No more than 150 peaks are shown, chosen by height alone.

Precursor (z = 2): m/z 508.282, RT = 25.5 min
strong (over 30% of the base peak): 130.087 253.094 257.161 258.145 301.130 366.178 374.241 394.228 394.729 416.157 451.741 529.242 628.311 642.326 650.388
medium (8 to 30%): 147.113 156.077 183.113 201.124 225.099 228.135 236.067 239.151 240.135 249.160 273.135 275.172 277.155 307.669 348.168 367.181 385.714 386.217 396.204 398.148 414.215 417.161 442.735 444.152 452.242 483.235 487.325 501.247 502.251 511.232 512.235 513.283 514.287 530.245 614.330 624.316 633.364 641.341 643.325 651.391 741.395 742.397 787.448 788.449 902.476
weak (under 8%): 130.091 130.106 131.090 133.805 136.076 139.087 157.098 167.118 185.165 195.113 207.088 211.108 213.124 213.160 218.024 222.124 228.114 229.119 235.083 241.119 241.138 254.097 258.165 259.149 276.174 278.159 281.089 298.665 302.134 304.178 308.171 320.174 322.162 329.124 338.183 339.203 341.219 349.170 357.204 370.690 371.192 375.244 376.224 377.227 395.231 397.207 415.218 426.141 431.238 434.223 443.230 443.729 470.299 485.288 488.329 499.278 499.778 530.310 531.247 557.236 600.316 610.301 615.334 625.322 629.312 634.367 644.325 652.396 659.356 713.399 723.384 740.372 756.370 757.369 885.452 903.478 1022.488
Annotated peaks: 130.09 [y1-NH3]; 131.09 [y1-NH3 iso1]; 136.08 [Imm-Y]; 147.11 [y1]; 185.17 [internal-IV-CO]; 201.12 [a2]; 211.11 [b2-H2O]; 213.16 [internal-IV]; 225.10 [internal-DH-CO]; 228.14 [internal-VQ]; 229.12 [b2]; 249.16 [internal-YI-CO]; 253.09 [internal-DH]; 254.10 [internal-DH iso1]; 257.16 [y2-H2O]; 258.15 [y2-NH3]; 258.17 [y2-H2O iso1]; 259.15 [y2-NH3 iso1]; 273.14 [internal-HY-CO]; 275.17 [y2]; 276.17 [y2 iso1]; 277.16 [internal-YI]; 278.16 [internal-YI iso1]; 301.13 [internal-HY]; 302.13 [internal-HY iso1]; 338.18 [a3]; 341.22 [internal-IVQ]; 348.17 [b3-H2O]; 349.17 [b3-H2O iso1]; 366.18 [b3]; 367.18 [b3 iso1]; 374.24 [y3]; 375.24 [y3 iso1]; 376.22 [internal-YIV]; 377.23 [internal-YIV iso1]; 385.71 [y6-NH3 2+]; 386.22 [y6-NH3 2+ iso1]; 394.23 [y6 2+]; 394.73 [y6 2+ iso1]; 395.23 [y6 2+ iso2]; 414.22 [internal-HYI]; 415.22 [internal-HYI iso1]; 416.16 [internal-DHY]; 417.16 [internal-DHY iso1]; 442.74 [y7-H2O 2+]; 443.23 [y7-NH3 2+]; 443.73 [y7-NH3 2+ iso1]; 451.74 [y7 2+]; 452.24 [y7 2+ iso1]; 470.30 [y4-NH3]; 487.33 [y4]; 488.33 [y4 iso1]; 499.28 [precursor-H2O 2+]; 499.78 [precursor-H2O 2+ iso1]; 501.25 [a4]; 502.25 [a4 iso1]; 511.23 [b4-H2O]; 512.24 [b4-H2O iso1]; 513.28 [internal-HYIV]; 514.29 [internal-HYIV iso1]; 529.24 [b4]; 530.25 [b4 iso1]; 531.25 [b4 iso2]; 614.33 [a5]; 615.33 [a5 iso1]; 624.32 [b5-H2O]; 625.32 [b5-H2O iso1]; 633.36 [y5-NH3]; 634.37 [y5-NH3 iso1]; 642.33 [b5]; 643.33 [b5 iso1]; 644.33 [b5 iso2]; 650.39 [y5]; 651.39 [y5 iso1]; 652.40 [y5 iso2]; 713.40 [a6]; 723.38 [b6-H2O]; 741.40 [b6]; 742.40 [b6 iso1]; 787.45 [y6]; 788.45 [y6 iso1]; 885.45 [y7-NH3]; 902.48 [y7]; 903.48 [y7 iso1]
Best match: IDHYIVQK 99%
Intensity explained: 82%; Backbone bonds with an ion: 7 of 7; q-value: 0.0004; Species: Mus musculus; Neutral mass: 1014.549 Da

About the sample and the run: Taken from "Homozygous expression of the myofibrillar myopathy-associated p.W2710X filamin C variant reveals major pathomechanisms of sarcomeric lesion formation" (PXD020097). In terms of species, the sample is from Mus musculus. The sample: material: soleus muscle fiber sarcoplasm, laser-microdissected; extract: tryptic digest. Protein cleavage by trypsin. Recorded on Q Exactive.